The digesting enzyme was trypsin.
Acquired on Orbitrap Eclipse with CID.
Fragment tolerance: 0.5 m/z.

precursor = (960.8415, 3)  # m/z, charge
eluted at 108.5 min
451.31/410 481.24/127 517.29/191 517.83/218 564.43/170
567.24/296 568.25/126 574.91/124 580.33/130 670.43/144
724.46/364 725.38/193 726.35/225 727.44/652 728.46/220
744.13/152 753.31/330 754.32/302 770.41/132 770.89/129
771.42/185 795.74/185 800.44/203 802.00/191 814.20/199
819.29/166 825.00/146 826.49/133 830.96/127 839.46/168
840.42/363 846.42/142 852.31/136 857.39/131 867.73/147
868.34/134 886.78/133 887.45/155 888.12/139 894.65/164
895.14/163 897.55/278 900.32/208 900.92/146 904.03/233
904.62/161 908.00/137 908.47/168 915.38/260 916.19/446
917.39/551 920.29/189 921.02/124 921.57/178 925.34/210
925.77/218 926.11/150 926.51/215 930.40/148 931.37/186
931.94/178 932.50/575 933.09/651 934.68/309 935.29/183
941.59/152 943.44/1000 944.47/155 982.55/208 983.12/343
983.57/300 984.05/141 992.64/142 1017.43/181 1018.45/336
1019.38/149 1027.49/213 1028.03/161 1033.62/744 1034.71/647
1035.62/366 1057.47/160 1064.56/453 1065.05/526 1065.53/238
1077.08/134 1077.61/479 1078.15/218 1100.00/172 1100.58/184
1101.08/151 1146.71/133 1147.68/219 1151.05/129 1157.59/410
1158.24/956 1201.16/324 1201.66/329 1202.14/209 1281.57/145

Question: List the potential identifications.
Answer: VGGGPLSDAYTGDTATTAVLPVLC(cam)LK(tmtpro) (90%)

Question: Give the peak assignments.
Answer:
- y1, 451.31
- b6, 481.24
- y2, 564.43
- y3, 724.46
- y3 13C, 725.38
- b10, 917.39
- y15^2, 932.50
- y16^2, 982.55
- b11, 1018.45
- b11 13C, 1019.38
- y6, 1033.62
- b12-18, 1057.47
- y17^2, 1064.56
- y7, 1146.71
- y19^2, 1157.59